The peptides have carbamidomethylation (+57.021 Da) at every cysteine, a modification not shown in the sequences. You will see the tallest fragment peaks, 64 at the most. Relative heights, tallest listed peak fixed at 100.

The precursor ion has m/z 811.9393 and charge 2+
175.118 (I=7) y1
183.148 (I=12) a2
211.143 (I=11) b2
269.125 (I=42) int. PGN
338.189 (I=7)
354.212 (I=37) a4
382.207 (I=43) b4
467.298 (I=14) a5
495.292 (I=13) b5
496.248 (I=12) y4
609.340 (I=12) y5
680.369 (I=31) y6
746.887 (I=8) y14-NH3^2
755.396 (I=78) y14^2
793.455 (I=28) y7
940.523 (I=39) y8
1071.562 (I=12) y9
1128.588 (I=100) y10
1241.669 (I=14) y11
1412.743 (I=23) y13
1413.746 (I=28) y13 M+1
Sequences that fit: {"IPGNIGMFLALTGYR": "99%"}
Modifications: none
Chemical formula: C75H119N19O19S
Monoisotopic mass: 1621.8650 Da
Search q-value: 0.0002
Neutral mass: 1621.864 Da

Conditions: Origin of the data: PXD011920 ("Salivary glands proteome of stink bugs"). Conditions of this sample: material: salivary glands (mature females); extract: soluble protein, trypsin digest. The proteins had been digested by trypsin. Acquisition instrument: Q Exactive Plus.